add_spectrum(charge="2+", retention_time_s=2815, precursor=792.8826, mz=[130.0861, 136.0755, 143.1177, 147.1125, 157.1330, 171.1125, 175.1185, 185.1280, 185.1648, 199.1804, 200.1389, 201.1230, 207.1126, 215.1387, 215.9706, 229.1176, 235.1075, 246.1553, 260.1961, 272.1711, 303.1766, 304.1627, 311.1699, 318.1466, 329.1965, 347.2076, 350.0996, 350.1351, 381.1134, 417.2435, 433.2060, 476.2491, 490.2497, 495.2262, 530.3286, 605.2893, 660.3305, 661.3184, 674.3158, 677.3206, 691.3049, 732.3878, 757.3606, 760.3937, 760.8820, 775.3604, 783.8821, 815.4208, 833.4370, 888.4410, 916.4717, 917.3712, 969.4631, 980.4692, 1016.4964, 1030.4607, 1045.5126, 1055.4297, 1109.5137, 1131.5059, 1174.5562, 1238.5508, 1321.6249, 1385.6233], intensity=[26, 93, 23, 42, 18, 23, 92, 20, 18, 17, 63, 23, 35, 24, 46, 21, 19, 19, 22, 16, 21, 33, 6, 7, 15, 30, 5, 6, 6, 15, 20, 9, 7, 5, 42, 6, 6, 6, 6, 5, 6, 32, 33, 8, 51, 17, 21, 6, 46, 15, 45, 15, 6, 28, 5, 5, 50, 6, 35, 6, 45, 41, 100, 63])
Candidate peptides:
- AKFEEM[+15.9949]TSDLLER (99%)
Mods: oxidation on M6 | Error: +0.3 ppm | Backbone bonds with an ion: 11 of 12 | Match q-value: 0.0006 | Order not shown by the fragments: S8-D9
Labelled peaks:
175.12: y1
200.14: b2
304.16: y2
329.20: b3-H2O
347.21: b3
417.24: y3
476.25: b4
530.33: y4
605.29: b5
732.39: y6
757.36: y12++
760.88: prec-CH4SO++
783.88: prec-H2O++
815.42: y7-H2O
833.44: y7
916.47: y8-CH4SO
980.47: y8
1045.51: y9-CH4SO
1055.43: b9
1109.51: y9
1174.56: y10-CH4SO
1238.55: y10
1321.62: y11-CH4SO
1385.62: y11

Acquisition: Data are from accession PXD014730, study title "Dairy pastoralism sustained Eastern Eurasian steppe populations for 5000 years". Ancient dental calculus from individuals at archaeological sites in the Eastern Eurasian steppe was analysed by shotgun proteomics to detect dietary milk proteins. The aim was to date the onset of ruminant and horse dairying across about 5000 years. Conditions of this sample: organism: Homo sapiens (ancient); material: dental calculus; extract: demineralized, SP3 protein extraction. The sample was digested using trypsin. Acquisition instrument: Q Exactive.